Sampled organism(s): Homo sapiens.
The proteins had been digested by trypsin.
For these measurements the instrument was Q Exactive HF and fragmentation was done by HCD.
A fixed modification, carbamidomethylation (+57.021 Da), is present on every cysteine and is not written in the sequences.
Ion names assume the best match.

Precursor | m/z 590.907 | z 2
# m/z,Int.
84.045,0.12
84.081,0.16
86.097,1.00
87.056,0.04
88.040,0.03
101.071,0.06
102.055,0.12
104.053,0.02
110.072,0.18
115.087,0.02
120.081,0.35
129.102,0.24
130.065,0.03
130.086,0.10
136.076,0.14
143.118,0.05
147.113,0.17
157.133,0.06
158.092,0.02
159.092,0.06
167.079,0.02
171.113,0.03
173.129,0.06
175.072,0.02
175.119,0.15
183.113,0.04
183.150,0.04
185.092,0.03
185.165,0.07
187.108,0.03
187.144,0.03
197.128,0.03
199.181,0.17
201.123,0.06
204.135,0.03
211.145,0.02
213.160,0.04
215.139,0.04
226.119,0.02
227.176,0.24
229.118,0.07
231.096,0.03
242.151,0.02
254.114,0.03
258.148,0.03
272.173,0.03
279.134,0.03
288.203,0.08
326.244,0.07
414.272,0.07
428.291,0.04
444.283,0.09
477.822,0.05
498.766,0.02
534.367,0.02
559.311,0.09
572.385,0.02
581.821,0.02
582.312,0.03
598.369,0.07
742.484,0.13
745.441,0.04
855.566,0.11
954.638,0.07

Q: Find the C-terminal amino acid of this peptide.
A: K (lysine).

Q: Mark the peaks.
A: imm K-17 = 84.081, imm L/I = 86.097, y1-18 = 129.102, y1-17 = 130.086, int IG-28 = 143.118, y1 = 147.113, int IG = 171.113, int SL-28 = 173.129, int SL-18 = 183.113, int PS = 185.092, int LV-28 = 185.165, a2 = 199.181, int SL = 201.123, int LV = 213.160, b2 = 227.176, b3 = 326.244, y8(2+) = 428.291, y4 = 444.283, y9(2+) = 477.822, y10(2+) = 534.367, y5 = 572.385, y7 = 742.484, y8 = 855.566, y9 = 954.638

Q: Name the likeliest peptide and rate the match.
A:
* ILVIGLKPSLK: firm

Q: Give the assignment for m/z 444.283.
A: The ion y4 accounts for m/z 444.283: the last 4 residues (PSLK), charge 1+.

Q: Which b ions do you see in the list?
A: b2 and b3.